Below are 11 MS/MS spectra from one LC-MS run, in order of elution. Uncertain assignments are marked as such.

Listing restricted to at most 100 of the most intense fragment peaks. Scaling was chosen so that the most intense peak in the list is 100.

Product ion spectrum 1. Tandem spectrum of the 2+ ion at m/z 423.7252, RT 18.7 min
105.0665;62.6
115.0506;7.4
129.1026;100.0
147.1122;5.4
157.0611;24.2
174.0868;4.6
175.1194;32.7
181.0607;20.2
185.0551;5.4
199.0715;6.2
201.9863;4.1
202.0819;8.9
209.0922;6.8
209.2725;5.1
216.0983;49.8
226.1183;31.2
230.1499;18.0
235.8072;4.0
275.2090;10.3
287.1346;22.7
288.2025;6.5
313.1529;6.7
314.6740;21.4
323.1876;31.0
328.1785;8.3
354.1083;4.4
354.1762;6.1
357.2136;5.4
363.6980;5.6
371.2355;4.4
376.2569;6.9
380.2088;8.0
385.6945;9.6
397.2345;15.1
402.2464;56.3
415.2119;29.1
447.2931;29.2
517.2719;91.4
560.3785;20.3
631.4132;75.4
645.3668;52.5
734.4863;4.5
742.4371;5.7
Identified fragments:
m/z 174.0868: a2
m/z 175.1194: y1
m/z 185.0551: b2-NH3
m/z 202.0819: b2
m/z 288.2025: y2
m/z 313.1529: b3-NH3
m/z 314.6740: y5-NH3++
m/z 323.1876: y5++
m/z 380.2088: y6++
m/z 402.2464: y3
m/z 415.2119: prec-NH3++
m/z 517.2719: y4
m/z 645.3668: y5
ID: SNKDNLR
How sure: very strong, 99%
Molecular formula: C33H59N13O13; Precursor error: +0.4 ppm; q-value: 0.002; Protein: Nesprin-2 (SYNE2, Q8WXH0); Protein positions: 237-243; Organism: Homo sapiens; Order not fixed by the main ion series: none

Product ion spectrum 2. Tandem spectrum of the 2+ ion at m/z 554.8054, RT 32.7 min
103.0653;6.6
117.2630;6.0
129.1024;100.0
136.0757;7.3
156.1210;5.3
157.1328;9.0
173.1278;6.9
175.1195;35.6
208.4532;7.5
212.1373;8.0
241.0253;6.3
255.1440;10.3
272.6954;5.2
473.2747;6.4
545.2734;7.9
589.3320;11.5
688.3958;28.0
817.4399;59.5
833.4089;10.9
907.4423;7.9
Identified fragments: none made
ID: no reliable match

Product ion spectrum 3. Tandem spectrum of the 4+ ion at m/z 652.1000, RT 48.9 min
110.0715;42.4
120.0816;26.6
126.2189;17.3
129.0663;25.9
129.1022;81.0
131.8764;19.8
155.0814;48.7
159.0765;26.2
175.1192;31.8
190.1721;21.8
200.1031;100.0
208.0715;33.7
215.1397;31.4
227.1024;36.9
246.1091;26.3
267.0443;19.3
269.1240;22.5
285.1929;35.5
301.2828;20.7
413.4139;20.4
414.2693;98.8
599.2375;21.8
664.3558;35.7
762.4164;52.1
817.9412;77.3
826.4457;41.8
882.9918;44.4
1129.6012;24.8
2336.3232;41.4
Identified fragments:
m/z 110.0715: imm(H)
m/z 129.0663: b2
m/z 129.1022: y1-H2O
m/z 155.0814: int GP
m/z 159.0765: int SA
m/z 200.1031: b3
m/z 227.1024: int PE
m/z 246.1091: int SAS
m/z 414.2693: y4
m/z 664.3558: y19+++
m/z 762.4164: y15++
m/z 817.9412: y16-NH3++
m/z 826.4457: y16++
m/z 882.9918: y17++
ID: AGAISASGPELQGAGHSKLQVTMPGIK
How sure: strong, 90%
Molecular formula: C112H189N33O36S; Precursor error: +0.6 ppm; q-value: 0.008; Protein: Neuroblast differentiation-associated protein AHNAK (AHNAK, Q09666); Protein positions: 226-252; Organism: Homo sapiens; Order not fixed by the main ion series: A1-G2, I4-G8, P9-E10, G13-M23, P24-K27

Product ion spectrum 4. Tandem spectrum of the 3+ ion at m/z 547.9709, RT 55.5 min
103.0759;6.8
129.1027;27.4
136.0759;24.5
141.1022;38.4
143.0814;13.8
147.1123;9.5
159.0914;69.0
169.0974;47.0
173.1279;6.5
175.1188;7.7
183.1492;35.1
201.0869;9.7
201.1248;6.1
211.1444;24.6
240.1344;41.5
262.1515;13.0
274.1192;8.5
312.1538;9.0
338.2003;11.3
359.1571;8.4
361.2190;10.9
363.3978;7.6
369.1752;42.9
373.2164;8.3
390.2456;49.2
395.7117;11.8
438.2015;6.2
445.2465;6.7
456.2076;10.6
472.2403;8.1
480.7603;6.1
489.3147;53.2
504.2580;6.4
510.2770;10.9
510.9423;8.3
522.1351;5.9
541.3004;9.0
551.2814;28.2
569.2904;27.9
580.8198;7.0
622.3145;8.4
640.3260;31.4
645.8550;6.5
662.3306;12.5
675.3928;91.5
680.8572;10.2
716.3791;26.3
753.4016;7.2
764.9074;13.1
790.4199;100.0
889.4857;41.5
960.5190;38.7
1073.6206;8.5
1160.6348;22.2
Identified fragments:
m/z 129.1027: y1-H2O
m/z 141.1022: int PA-CO
m/z 143.0814: int AA
m/z 147.1123: y1
m/z 159.0914: imm(W)
m/z 169.0974: int PA
m/z 173.1279: int SL-CO
m/z 183.1492: a2
m/z 201.0869: int AE
m/z 201.1248: int SL
m/z 211.1444: b2
m/z 240.1344: int PAA
m/z 338.2003: y5++
m/z 359.1571: int AAES
m/z 369.1752: int PAAE
m/z 373.2164: y3-NH3
m/z 390.2456: y3
m/z 395.7117: y6++
m/z 445.2465: y7++
m/z 456.2076: int PAAES
m/z 480.7603: y8++
m/z 489.3147: y4
m/z 510.2770: y14+++
m/z 551.2814: b6-H2O
m/z 569.2904: b6
m/z 580.8198: y10++
m/z 675.3928: y5
m/z 680.8572: y12++
m/z 716.3791: y13++
m/z 753.4016: b8
m/z 764.9074: y14++
m/z 790.4199: y6
m/z 889.4857: y7
m/z 960.5190: y8
m/z 1073.6206: y9
m/z 1160.6348: y10
ID: LPAAESLAVDWVSRK
How sure: very strong, 99%
Molecular formula: C74H120N20O22; Precursor error: +1.4 ppm; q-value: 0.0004; Protein: Low-density lipoprotein receptor-related protein 2 (LRP2, P98164); Protein positions: 3269-3283; Organism: Homo sapiens; Order not fixed by the main ion series: A4-E5, S13-R14

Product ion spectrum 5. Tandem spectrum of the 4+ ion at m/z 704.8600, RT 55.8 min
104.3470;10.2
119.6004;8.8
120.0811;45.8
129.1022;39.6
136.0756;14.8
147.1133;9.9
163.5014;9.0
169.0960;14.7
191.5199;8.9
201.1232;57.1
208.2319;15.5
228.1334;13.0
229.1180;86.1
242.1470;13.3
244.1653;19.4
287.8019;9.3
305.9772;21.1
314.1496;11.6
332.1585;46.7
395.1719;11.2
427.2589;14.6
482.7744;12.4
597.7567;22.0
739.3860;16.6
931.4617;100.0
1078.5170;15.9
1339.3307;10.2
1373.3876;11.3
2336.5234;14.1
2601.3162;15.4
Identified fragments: none made
ID: unknown

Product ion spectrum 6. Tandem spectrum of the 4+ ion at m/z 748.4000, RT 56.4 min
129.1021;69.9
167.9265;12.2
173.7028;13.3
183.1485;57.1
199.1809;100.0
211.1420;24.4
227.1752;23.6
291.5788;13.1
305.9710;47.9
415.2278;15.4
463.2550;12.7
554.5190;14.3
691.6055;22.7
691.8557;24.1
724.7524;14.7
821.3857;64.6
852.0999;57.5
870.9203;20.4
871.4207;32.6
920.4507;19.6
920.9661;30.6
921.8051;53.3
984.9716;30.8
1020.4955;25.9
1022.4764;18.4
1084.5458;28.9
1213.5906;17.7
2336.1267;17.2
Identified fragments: none made
ID: not identified

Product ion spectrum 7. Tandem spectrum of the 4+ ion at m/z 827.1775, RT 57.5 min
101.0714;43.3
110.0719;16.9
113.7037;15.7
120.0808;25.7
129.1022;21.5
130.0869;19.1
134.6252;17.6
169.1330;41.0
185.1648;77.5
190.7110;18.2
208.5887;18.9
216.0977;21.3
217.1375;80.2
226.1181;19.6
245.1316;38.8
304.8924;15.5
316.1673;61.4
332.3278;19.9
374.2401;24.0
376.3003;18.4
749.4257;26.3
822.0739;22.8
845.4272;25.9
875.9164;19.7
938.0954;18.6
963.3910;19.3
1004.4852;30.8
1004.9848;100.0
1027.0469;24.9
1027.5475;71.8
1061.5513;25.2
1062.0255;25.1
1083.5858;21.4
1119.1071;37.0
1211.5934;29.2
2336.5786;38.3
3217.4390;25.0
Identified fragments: none made
ID: none found

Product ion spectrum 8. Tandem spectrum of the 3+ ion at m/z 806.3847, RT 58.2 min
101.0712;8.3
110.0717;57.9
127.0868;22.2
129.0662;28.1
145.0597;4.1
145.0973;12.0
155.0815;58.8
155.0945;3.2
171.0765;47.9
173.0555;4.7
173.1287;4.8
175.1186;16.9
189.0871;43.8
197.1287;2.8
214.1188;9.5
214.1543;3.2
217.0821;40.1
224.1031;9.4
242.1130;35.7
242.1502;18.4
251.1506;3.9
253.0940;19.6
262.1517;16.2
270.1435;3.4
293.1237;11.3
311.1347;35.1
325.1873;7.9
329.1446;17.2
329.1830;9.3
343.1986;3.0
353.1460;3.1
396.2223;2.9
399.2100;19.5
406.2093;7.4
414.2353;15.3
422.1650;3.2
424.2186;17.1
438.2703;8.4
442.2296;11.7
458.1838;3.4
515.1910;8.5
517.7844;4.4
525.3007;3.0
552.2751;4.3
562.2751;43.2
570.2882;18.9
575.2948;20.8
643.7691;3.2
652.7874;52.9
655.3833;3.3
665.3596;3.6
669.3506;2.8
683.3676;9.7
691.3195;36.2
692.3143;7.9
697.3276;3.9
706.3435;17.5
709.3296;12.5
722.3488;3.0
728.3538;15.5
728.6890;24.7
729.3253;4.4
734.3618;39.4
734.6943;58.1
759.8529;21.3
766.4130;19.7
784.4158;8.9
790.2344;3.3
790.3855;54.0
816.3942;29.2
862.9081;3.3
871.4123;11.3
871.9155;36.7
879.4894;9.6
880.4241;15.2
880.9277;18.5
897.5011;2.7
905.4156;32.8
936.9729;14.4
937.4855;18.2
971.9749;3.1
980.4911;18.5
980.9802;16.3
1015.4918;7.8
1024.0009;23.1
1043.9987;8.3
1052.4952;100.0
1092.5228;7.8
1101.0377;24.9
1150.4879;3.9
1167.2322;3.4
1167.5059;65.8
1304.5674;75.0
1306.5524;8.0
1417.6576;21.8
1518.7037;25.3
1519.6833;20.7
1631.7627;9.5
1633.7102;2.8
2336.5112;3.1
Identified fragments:
m/z 101.0712: imm(Q)
m/z 110.0717: imm(H)
m/z 127.0868: int PG-CO
m/z 145.0597: int GS
m/z 155.0815: int PG
m/z 175.1186: y1
m/z 189.0871: a2
m/z 214.1543: int IQ-CO
m/z 217.0821: b2
m/z 224.1031: int PGS-H2O
m/z 242.1130: int PGS
m/z 242.1502: int IQ
m/z 251.1506: int IH
m/z 253.0940: int HD
m/z 262.1517: y2
m/z 325.1873: int QLT-H2O
m/z 329.1446: int PGSS
m/z 329.1830: int SIQ
m/z 343.1986: int QLT
m/z 353.1460: b4-H2O
m/z 399.2100: y3
m/z 442.2296: int PGSSI
m/z 458.1838: b5
m/z 515.1910: int HDFD
m/z 562.2751: y4
m/z 570.2882: int PGSSIQ
m/z 652.7874: y10++
m/z 691.3195: y5
m/z 709.3296: y11++
m/z 734.3618: y19+++
m/z 734.6943: y19+++ isotope
m/z 759.8529: y12++
m/z 790.3855: y6
m/z 816.3942: y13++
m/z 871.4123: y14-H2O++
m/z 871.9155: y14-NH3++
m/z 880.4241: y14++
m/z 880.9277: y14++ isotope
m/z 905.4156: y7
m/z 936.9729: y15++
m/z 971.9749: y16-NH3++
m/z 980.4911: y16++
m/z 1015.4918: y17-NH3++
m/z 1024.0009: y17++
m/z 1043.9987: y18-NH3++
m/z 1092.5228: y19-NH3++
m/z 1101.0377: y19++
m/z 1150.4879: y9-NH3
m/z 1167.5059: y9
m/z 1304.5674: y10
m/z 1417.6576: y11
m/z 1518.7037: y12
ID: TDPGSSIQLTIHDFDVEYHSR
How sure: very strong, 99%
Molecular formula: C105H157N29O37; Precursor error: +1.1 ppm; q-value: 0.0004; Protein: Cubilin (CUBN, O60494); Protein positions: 1423-1443; Organism: Homo sapiens; Order not fixed by the main ion series: T1-D2, P3-G4, D13-F14

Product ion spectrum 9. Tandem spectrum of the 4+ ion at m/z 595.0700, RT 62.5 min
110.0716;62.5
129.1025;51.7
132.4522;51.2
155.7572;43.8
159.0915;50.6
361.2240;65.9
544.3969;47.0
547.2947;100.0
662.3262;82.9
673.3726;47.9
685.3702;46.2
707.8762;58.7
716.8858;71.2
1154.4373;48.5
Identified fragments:
m/z 110.0716: imm(H)
m/z 159.0915: imm(W)
m/z 361.2240: y3
m/z 547.2947: y4
m/z 662.3262: y5
m/z 673.3726: b12++
m/z 707.8762: b13-H2O++
m/z 716.8858: b13++
ID: ETIINHRLPAAESLAVDWVSR
How sure: strong, 90%
Molecular formula: C105H169N31O32; Precursor error: -1.7 ppm; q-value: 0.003; Protein: Low-density lipoprotein receptor-related protein 2 (LRP2, P98164); Protein positions: 3262-3282; Organism: Homo sapiens; Order not fixed by the main ion series: E1-E12, L14-V16, V19-R21

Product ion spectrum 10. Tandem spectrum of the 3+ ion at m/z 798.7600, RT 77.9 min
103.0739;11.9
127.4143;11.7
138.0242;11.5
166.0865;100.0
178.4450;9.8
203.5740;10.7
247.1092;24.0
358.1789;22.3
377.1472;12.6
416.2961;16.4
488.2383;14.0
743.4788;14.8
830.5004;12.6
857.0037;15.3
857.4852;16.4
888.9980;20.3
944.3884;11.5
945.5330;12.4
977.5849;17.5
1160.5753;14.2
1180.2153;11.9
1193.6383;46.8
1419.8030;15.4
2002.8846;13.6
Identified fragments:
m/z 247.1092: b2
m/z 358.1789: int PLM[Oxidation]
m/z 416.2961: y3
m/z 743.4788: y6
m/z 830.5004: y7
m/z 888.9980: y15++
m/z 945.5330: y16++
m/z 977.5849: y8
m/z 1193.6383: y10
m/z 1419.8030: y12
ID: VM[Oxidation]EELPLM[Oxidation]LLSEFSLVDKLR
How sure: strong, 90%
Molecular formula: C107H180N24O33S2; Precursor error: -0.2 ppm; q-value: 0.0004; Protein: E3 ubiquitin-protein ligase RNF213 (RNF213, Q63HN8); Protein positions: 1760-1779; Organism: Homo sapiens; Order not fixed by the main ion series: V1-M2, P6-M8, S11-E12, L15-D17, K18-R20

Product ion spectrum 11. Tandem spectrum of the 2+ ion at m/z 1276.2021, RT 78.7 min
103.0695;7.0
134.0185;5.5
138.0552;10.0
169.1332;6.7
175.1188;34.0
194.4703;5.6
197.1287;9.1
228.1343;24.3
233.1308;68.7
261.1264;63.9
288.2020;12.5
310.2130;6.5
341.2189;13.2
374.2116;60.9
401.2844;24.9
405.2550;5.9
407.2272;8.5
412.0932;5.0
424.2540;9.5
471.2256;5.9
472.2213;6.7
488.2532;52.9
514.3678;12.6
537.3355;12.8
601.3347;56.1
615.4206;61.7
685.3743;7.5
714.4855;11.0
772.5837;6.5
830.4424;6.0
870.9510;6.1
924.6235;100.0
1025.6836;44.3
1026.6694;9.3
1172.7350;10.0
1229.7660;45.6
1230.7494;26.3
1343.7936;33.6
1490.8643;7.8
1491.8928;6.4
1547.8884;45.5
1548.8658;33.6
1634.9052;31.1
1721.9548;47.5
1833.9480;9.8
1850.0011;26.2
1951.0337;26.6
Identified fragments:
m/z 175.1188: y1
m/z 197.1287: b2-CH4SO
m/z 228.1343: int LN
m/z 233.1308: a2
m/z 261.1264: b2
m/z 288.2020: y2
m/z 310.2130: b3-CH4SO
m/z 341.2189: int ILN
m/z 374.2116: b3
m/z 401.2844: y3
m/z 424.2540: b4-CH4SO
m/z 471.2256: b4-NH3
m/z 488.2532: b4
m/z 514.3678: y4
m/z 537.3355: b5-CH4SO
m/z 601.3347: b5
m/z 615.4206: y5
m/z 714.4855: y6
m/z 830.4424: b7
m/z 924.6235: y8
m/z 1025.6836: y9
m/z 1172.7350: y10
m/z 1229.7660: y11
m/z 1343.7936: y12
m/z 1490.8643: y13
m/z 1547.8884: y14
m/z 1634.9052: y15
m/z 1721.9548: y16
m/z 1850.0011: y17
m/z 1951.0337: y18
ID: M[Oxidation]ILNLTQSSGFNGFTPLVTLLLR
How sure: very strong, 99%
Molecular formula: C116H191N29O33S; Precursor error: +0.7 ppm; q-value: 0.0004; Protein: E3 ubiquitin-protein ligase HUWE1 (HUWE1, Q7Z6Z7); Protein positions: 1803-1825; Organism: Homo sapiens; Order not fixed by the main ion series: M1-I2, P16-L17

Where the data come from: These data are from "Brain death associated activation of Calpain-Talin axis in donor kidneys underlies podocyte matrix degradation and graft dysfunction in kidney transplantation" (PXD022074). In terms of species, the sample is from Homo sapiens. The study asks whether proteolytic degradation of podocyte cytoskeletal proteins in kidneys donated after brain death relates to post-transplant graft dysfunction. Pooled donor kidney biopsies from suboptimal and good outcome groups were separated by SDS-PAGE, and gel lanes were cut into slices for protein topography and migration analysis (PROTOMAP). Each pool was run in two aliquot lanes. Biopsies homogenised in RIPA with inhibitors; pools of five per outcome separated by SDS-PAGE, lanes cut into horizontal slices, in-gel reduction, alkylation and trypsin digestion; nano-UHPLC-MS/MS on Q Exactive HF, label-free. Experimental condition: run type: fraction series; material: kidney cortex biopsy, pooled; fraction: gel slice 01. Cleaved with trypsin. Instrument: Q Exactive HF.